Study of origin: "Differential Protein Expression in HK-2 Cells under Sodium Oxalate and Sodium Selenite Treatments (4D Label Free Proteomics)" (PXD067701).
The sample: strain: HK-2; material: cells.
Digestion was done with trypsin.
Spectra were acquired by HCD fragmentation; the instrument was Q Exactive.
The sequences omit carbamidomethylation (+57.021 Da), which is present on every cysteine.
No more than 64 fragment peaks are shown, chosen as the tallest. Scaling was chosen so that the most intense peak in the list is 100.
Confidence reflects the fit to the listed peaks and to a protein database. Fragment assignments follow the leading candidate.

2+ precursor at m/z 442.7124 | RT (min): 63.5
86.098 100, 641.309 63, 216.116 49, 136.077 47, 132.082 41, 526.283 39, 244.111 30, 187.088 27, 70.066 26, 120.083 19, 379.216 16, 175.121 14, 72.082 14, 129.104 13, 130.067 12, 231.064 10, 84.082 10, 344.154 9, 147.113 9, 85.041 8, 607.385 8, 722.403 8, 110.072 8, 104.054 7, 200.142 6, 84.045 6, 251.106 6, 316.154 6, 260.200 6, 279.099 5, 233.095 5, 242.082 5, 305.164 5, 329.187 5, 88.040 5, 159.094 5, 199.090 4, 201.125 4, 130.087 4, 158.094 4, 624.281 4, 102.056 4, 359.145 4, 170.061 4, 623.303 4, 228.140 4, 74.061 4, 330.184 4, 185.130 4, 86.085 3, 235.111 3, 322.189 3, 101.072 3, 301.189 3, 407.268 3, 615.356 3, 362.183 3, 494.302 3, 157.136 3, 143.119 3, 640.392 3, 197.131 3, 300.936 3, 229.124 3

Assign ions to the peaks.
175.121 y1 +R
322.189 y2 +F
379.216 y3 +G
526.283 y4 +F
641.309 y5 +D
244.111 b2 +GW
359.145 b3 +D
158.094 y1-NH3
305.164 y2-NH3
362.183 y3-NH3
623.303 y5-H2O
624.281 y5-NH3
216.116 a2
88.040 imm. D
120.083 imm. F
159.094 imm. W

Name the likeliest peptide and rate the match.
{"GWDFGFR": "99%"}

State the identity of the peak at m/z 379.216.
Identity of m/z 379.216: y3 - the last 3 residues (GFR), charge 1+.

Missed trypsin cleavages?
No, none.

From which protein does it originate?
Hepatocyte growth factor receptor (MET, P08581), residues 585 to 591.

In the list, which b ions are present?
b2 and b3.